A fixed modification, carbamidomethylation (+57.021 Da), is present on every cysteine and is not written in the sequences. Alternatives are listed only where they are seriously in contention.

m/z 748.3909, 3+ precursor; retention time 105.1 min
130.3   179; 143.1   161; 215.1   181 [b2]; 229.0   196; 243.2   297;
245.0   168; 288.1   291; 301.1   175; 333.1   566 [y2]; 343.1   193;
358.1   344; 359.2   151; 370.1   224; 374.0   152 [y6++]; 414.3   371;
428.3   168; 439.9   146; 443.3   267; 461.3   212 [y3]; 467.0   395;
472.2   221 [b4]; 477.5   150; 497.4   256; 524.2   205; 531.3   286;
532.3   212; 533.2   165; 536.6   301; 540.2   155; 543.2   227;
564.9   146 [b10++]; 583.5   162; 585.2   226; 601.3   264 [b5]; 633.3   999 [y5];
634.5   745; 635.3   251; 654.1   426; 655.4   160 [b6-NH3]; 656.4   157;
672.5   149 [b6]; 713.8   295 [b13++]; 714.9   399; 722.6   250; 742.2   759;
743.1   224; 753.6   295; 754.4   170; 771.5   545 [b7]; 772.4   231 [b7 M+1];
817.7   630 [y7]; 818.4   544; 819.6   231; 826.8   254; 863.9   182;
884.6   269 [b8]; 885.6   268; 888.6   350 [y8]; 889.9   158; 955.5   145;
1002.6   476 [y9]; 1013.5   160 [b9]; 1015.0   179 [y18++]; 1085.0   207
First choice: LTEQEAVIEDLNAAITAQWK (prob. 0.99)
Formula: C99H159N25O34; Mass error: +1.2 ppm; Matched intensity: 35%; Cleavages seen: 15 of 19; Protein: Protein SlyX homolog (slyX, A0AAX3W9Y8); Taxon: Methylorubrum extorquens; Neutral mass: 2242.151 Da

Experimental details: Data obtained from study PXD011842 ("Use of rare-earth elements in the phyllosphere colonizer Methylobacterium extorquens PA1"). The sample originates from Methylorubrum extorquens PA1. Sample details: strain: PA1; material: bacterial cells. Proteins were proteolysed with trypsin. Measured on Orbitrap Fusion (HCD). Fragment tolerance: 0.5 m/z.